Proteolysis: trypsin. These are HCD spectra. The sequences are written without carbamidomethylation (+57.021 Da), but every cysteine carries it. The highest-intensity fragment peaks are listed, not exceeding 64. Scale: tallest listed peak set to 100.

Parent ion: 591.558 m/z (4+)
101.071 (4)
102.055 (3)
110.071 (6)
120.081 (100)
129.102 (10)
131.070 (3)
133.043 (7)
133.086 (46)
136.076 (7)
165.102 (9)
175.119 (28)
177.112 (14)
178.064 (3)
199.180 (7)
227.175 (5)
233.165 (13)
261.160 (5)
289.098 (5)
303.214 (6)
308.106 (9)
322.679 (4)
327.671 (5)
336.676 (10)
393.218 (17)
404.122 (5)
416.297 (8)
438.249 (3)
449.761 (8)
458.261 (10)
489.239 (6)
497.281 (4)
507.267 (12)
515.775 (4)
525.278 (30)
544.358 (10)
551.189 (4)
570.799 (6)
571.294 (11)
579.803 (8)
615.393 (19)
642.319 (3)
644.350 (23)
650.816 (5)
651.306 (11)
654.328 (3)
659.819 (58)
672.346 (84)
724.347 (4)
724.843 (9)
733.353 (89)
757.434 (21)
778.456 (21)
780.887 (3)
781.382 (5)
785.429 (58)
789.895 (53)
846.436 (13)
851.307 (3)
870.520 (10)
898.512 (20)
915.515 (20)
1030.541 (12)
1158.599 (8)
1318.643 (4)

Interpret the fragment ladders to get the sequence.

The precursor is at m/z 591.558, its charge is 4+, and its neutral mass is 2362.203 Da.

y ladder, starting at 19.018 for water plus a proton, read from the C-terminus:
y1 175.119: +156.101 = R
y2 303.214: +128.095 = K
y3 416.297: +113.083 = L/I
y4 544.358: +128.061 = Q
y5 615.393: +71.035 = A
y6 778.456: +163.063 = Y
y7 915.515: +137.059 = H
y8 1030.541: +115.026 = D
y9 1158.599: +128.058 = Q
What remains between the final y ion and the whole peptide (MH+)? 1204.61 = an open gap

b ladder, starting at 1.007 for a proton, read from the N-terminus:
b 438.249: +437.242 = an open gap
b 525.278: +87.029 = S
b 672.346: +147.068 = F
b 785.429: +113.083 = L/I
b 898.512: +113.083 = L/I

Joining the ladders at b 898.512 and y 1158.599: 307.11 = maybe C(+57.02) + F; order not shown

Together the steps give <gap 437.242>SFLL<gap 307.11>QDHYAQLKR, with each open stretch written as its mass. Mass does not tell L from I, so L stands for either.

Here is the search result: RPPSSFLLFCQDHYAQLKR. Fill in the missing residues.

- RPPS: calculated 437.239, observed 437.242
- FC(cam): calculated 307.099, observed 307.11
Calculated mass 2362.200 Da; observed 2362.203 Da.

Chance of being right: 99%
Ions assigned: 175.119 = y1 | 303.214 = y2 | 416.297 = y3 | 544.358 = y4 | 615.393 = y5 | 778.456 = y6 | 915.515 = y7 | 458.261 = y7^2 | 1030.541 = y8 | 515.775 = y8^2 | 1158.599 = y9 | 579.803 = y9^2 | 659.819 = y10^2 | 733.353 = y11^2 | 489.239 = y11^3 | 789.895 = y12^2 | 846.436 = y13^2 | 438.249 = b4 | 525.278 = b5 | 672.346 = b6 | 336.676 = b6^2 | 785.429 = b7 | 393.218 = b7^2 | 898.512 = b8 | 449.761 = b8^2 | 570.799 = y9-H2O^2 | 571.294 = y9-NH3^2 | 650.816 = y10-H2O^2 | 651.306 = y10-NH3^2 | 724.347 = y11-H2O^2 | 780.887 = y12-H2O^2 | 781.382 = y12-NH3^2 | 507.267 = b5-H2O | 327.671 = b6-H2O^2 | 497.281 = a5 | 644.350 = a6 | 757.434 = a7 | 870.520 = a8 | 199.180 = LL-CO internal | 227.175 = LL internal | 233.165 = FL-CO internal | 261.160 = FL internal | 289.098 = CQ internal | 308.106 = FC internal | 404.122 = CQD internal | 551.189 = FCQD internal | 101.071 = imm. Q | 110.071 = imm. H | 120.081 = imm. F | 133.043 = imm. C(cam) | 136.076 = imm. Y